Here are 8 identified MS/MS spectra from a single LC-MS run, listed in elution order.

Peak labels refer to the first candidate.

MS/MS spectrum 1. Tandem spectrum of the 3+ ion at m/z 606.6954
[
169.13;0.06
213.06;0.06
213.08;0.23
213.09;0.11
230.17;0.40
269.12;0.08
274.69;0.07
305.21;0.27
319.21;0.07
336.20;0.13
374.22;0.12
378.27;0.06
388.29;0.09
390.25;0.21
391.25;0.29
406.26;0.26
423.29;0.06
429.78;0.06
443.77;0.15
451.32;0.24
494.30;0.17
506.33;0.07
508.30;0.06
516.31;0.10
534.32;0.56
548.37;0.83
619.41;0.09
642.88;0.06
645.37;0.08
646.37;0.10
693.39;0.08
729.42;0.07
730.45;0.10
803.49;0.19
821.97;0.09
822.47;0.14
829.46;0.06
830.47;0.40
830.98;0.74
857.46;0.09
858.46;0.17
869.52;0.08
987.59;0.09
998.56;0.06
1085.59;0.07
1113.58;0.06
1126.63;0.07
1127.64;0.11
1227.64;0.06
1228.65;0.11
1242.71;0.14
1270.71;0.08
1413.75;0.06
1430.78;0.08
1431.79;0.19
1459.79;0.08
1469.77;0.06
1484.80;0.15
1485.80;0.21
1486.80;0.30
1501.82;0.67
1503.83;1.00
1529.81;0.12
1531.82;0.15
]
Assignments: y1 +K(tmtpro) at 451.32; y2 +P at 548.37; y2^2 at 274.69; y3 +A at 619.41; y5 +PS at 803.49; y9^2 at 642.88; b1 +(tmtpro)-T at 406.26; b2 +Q at 534.32; b4 +PV at 730.45; b5^2 +R at 443.77; b6^2 +E at 508.30; b9 +PSA at 1270.71; b2-H2O at 516.31; b5-NH3 at 869.52; b6-NH3 at 998.56; a1 at 378.27; a2 at 506.33; a9 at 1242.71; tag ion at 305.21
ID: (tmtpro)-TQPVREPSAPK(tmtpro)
Assignment confidence: 0.99

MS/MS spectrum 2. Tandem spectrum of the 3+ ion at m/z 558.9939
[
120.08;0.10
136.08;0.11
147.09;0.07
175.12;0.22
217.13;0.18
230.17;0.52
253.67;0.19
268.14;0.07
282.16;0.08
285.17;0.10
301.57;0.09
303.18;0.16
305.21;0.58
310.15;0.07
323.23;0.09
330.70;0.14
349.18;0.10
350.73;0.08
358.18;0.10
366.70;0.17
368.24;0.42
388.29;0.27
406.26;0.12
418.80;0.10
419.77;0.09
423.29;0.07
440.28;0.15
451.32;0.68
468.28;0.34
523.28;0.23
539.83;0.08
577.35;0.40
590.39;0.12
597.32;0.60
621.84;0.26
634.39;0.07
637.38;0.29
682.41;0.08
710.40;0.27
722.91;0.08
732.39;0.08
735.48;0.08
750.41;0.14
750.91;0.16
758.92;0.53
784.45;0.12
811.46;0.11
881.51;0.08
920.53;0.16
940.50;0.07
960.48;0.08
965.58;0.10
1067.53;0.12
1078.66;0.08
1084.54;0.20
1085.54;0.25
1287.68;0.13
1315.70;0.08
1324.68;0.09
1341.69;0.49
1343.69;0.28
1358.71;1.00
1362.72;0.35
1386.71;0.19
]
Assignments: y1 +K(tmtpro) at 451.32; y3 +QR at 735.48; y3^2 at 368.24; y5 +TE at 965.58; y6 +I at 1078.66; y6^2 at 539.83; b1 +(tmtpro)-Y at 468.28; b2 +E at 597.32; b3 +I at 710.40; b4 +T at 811.46; b5 +E at 940.50; y2-NH3 at 590.39; a1 at 440.28; a3 at 682.41; imm(Y) at 136.08; tag ion at 305.21
ID: (tmtpro)-YEITEQRK(tmtpro)
Assignment confidence: 0.98

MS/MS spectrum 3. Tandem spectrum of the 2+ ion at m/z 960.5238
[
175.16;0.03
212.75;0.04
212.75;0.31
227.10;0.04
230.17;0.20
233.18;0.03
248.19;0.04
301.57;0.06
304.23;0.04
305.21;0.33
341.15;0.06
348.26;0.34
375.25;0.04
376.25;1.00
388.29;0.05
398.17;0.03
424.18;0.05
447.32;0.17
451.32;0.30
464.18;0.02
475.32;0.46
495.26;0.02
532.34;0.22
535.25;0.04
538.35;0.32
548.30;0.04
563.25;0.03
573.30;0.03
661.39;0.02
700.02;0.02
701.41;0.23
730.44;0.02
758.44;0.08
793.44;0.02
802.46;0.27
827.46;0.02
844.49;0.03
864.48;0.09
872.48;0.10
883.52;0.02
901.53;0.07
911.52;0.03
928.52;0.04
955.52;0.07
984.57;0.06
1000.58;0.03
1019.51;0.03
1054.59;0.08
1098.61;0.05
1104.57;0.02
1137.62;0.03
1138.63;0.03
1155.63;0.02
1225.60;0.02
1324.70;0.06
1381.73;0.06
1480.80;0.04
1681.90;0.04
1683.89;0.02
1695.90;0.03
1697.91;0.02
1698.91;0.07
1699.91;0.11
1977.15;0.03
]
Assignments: y1 +K(tmtpro) at 451.32; y2 +S at 538.35; y3 +Y at 701.41; y4 +T at 802.46; y5 +V at 901.53; b1 +(tmtpro)-A at 376.25; b2 +V at 475.32; b3 +G at 532.34; b5 +PE at 758.44; b6 +N at 872.48; b7 +M(ox) at 1019.51; y5-H2O at 883.52; y6-CH4SO at 984.57; y7-CH4SO at 1098.61; y9-CH4SO at 1324.70; y10-CH4SO at 1381.73; y11-CH4SO at 1480.80; b7-CH4SO at 955.52; b8-CH4SO at 1054.59; b9-CH4SO at 1155.63; a1 at 348.26; a2 at 447.32; a5 at 730.44; a6 at 844.49; precursor-CH4SO^2 at 928.52; PE internal at 227.10; PEN internal at 341.15; GPEN internal at 398.17; tag ion at 305.21
ID: (tmtpro)-AVGPENM(ox)VTYSK(tmtpro)
Assignment confidence: 0.99

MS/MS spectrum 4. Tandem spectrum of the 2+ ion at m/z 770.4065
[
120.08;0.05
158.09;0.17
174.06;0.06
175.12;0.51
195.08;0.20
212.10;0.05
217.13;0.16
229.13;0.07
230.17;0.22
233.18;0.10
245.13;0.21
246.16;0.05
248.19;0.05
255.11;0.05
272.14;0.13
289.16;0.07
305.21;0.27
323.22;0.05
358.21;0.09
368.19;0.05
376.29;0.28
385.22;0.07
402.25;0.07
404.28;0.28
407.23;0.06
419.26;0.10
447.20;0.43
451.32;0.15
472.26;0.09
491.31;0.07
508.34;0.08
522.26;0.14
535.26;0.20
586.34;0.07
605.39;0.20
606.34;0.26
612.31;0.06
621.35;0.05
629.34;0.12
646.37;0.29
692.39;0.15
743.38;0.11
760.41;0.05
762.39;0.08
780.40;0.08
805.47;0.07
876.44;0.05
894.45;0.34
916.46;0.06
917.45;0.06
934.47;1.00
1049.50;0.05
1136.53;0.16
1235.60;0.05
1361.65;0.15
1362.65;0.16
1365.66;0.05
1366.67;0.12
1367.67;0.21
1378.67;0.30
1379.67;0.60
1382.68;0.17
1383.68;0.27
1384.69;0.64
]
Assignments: y1 +R at 175.12; y2 +N at 289.16; y3 +L at 402.25; y5 +PF at 646.37; y6 +N at 760.41; y8 +SS at 934.47; y9 +D at 1049.50; y10 +S at 1136.53; b1 +(tmtpro)-V at 404.28; b2 +S at 491.31; b3 +D at 606.34; b5 +SS at 780.40; b6 +N at 894.45; y1-NH3 at 158.09; y2-NH3 at 272.14; y3-NH3 at 385.22; y5-NH3 at 629.34; y6-NH3 at 743.38; y8-H2O at 916.46; y8-NH3 at 917.45; b5-H2O at 762.39; b6-H2O at 876.44; a1 at 376.29; NP internal at 212.10; PF-CO internal at 217.13; PF internal at 245.13; PFL internal at 358.21; NPFL internal at 472.26; imm(F) at 120.08; tag ion at 305.21
ID: (tmtpro)-VSDSSNPFLNR
Assignment confidence: 0.99

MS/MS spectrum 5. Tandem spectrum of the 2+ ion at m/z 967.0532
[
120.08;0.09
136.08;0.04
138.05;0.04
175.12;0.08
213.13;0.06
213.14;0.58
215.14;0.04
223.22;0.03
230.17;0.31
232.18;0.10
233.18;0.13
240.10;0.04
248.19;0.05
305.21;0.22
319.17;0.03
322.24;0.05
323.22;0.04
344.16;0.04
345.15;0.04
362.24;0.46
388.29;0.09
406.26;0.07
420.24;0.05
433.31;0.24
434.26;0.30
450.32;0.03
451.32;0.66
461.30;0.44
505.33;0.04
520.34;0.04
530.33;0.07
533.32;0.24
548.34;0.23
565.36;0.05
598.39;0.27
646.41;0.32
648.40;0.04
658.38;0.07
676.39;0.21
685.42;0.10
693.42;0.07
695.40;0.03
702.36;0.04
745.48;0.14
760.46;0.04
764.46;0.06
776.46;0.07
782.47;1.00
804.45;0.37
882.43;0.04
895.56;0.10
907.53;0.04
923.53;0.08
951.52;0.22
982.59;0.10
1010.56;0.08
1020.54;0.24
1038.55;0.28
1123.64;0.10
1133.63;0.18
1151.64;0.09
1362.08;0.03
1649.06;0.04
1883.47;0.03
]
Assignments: y1 +K(tmtpro) at 451.32; y2 +F at 598.39; y3 +S at 685.42; y4 +P at 782.47; y5 +L at 895.56; y6 +S at 982.59; b1 +(tmtpro)-G at 362.24; b2 +V at 461.30; b3 +S at 548.34; b4 +Q at 676.39; b5 +Q at 804.45; b6 +F at 951.52; b7 +S at 1038.55; b8 +L at 1151.64; y4-H2O at 764.46; b3-H2O at 530.33; b4-H2O at 658.38; b7-H2O at 1020.54; b8-H2O at 1133.63; a2 at 433.31; a3 at 520.34; a4 at 648.40; a5 at 776.46; a6 at 923.53; a7 at 1010.56; a8 at 1123.64; SQQ internal at 344.16; imm(F) at 120.08; tag ion at 305.21
ID: (tmtpro)-GVSQQFSLPSFK(tmtpro)
Assignment confidence: 0.99

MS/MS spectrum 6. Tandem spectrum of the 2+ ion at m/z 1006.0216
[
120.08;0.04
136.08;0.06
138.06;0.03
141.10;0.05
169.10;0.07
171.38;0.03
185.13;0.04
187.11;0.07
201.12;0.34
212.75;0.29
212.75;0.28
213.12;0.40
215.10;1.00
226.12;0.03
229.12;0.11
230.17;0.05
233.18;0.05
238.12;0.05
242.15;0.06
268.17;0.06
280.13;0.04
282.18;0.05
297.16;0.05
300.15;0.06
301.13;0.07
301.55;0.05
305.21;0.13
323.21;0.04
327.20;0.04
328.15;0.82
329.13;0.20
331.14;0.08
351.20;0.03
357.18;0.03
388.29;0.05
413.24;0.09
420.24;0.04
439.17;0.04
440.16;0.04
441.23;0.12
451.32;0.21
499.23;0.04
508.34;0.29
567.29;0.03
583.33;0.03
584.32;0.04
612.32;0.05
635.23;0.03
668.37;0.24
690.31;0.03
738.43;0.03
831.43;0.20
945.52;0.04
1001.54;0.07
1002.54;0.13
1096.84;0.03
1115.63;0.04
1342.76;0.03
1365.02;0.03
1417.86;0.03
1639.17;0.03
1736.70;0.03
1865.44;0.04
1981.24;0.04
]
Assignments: y1 +K(tmtpro) at 451.32; y2 +G at 508.34; y3 +C(cam) at 668.37; y4 +Y at 831.43; y6 +GL at 1001.54; b2 +(ac)-AV at 213.12; b3 +D at 328.15; b4 +I at 441.23; a2 at 185.13; a3 at 300.15; a4 at 413.24; QPA internal at 297.16; PAC(cam) internal at 329.13; C(cam)LG internal at 331.14; DIQ internal at 357.18; PAC(cam)LG internal at 499.23; PAC(cam)LGL internal at 612.32; imm(Y) at 136.08; tag ion at 305.21
ID: (ac)-AVDIQPAC(cam)LGLYC(cam)GK(tmtpro)
Assignment confidence: 0.99

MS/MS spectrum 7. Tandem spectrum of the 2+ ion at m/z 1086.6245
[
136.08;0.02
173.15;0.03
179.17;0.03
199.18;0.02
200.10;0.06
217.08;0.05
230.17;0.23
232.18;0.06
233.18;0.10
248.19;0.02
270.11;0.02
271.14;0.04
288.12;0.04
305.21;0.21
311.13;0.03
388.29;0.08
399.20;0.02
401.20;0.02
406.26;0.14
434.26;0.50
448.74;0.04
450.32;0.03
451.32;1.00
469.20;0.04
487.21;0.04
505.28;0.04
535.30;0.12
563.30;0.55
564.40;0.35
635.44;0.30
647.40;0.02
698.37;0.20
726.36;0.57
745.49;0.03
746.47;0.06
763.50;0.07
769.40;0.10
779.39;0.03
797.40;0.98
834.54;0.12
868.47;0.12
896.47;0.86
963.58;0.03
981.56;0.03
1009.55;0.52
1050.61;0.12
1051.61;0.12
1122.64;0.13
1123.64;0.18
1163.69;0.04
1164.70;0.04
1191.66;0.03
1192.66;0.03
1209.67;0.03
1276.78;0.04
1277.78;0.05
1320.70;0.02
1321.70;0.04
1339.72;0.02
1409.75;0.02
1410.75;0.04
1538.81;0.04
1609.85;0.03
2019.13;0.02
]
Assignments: y1 +K(tmtpro) at 451.32; y2 +I at 564.40; y3 +A at 635.44; y4 +Q at 763.50; y5 +A at 834.54; y6 +E at 963.58; y7 +S at 1050.61; y8 +I at 1163.69; y9 +L at 1276.78; b1 +(tmtpro)-E at 434.26; b2 +E at 563.30; b3 +Y at 726.36; b4 +A at 797.40; b5 +V at 896.47; b6 +L at 1009.55; b7 +I at 1122.64; b8 +S at 1209.67; b10 +EA at 1409.75; y4-H2O at 745.49; y4-NH3 at 746.47; b4-H2O at 779.39; b8-H2O at 1191.66; b9-H2O at 1320.70; a1 at 406.26; a2 at 535.30; a3 at 698.37; a4 at 769.40; a5 at 868.47; a6 at 981.56; AQ internal at 200.10; SE internal at 217.08; SEA-H2O internal at 270.11; AQA internal at 271.14; SEA internal at 288.12; ISEA internal at 401.20; imm(Y) at 136.08; tag ion at 305.21; y7 13C at 1051.61; b7 13C at 1123.64; y8 13C at 1164.70; b8-H2O 13C at 1192.66; y9 13C at 1277.78; b10 13C at 1410.75
ID: (tmtpro)-EEYAVLISEAQAIK(tmtpro)
Assignment confidence: 0.99

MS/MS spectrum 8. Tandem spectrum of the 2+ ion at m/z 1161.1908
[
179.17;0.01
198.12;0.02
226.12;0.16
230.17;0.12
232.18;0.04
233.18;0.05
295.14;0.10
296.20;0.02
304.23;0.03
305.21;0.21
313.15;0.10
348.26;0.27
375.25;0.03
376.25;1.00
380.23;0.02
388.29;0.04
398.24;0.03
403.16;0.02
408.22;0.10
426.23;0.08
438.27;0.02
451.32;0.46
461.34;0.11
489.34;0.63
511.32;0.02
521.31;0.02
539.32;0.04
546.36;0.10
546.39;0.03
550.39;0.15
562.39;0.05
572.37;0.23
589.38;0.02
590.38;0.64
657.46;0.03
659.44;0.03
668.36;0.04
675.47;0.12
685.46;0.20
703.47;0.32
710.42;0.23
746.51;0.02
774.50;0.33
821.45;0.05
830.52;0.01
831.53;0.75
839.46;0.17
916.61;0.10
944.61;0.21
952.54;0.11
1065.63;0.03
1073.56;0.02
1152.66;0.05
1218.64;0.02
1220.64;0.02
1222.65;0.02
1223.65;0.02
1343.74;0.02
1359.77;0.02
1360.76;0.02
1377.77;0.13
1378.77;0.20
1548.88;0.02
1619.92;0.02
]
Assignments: y1 +K(tmtpro) at 451.32; y2 +V at 550.39; y3 +C(cam) at 710.42; y4 +E at 839.46; y5 +I at 952.54; y6 +I at 1065.63; y7 +S at 1152.66; y9 +PQ at 1377.77; b1 +(tmtpro)-A at 376.25; b2 +I at 489.34; b3 +T at 590.38; b4 +I at 703.47; b5 +A at 774.50; b6 +G at 831.53; b7 +I at 944.61; y4-H2O at 821.45; y9-H2O at 1359.77; b3-H2O at 572.37; b4-H2O at 685.46; a1 at 348.26; a2 at 461.34; a3 at 562.39; a4 at 675.47; a5 at 746.51; a7 at 916.61; PQ-CO internal at 198.12; PQ internal at 226.12; PQS-H2O internal at 295.14; PQS internal at 313.15; IEC(cam) internal at 403.16; IPQS internal at 426.23; PQSII internal at 539.32; PQSIIE internal at 668.36; tag ion at 305.21; y9-H2O 13C at 1360.76; y9 13C at 1378.77
ID: (tmtpro)-AITIAGIPQSIIEC(cam)VK(tmtpro)
Assignment confidence: 0.99

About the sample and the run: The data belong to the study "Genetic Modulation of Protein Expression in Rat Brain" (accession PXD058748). The biological source of the sample is Rattus norvegicus. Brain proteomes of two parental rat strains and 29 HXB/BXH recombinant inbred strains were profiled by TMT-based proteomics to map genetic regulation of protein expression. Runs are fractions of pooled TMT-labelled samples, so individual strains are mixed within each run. Sample details: material: whole brain. Digest: trypsin. Acquisition: HCD on Orbitrap Fusion.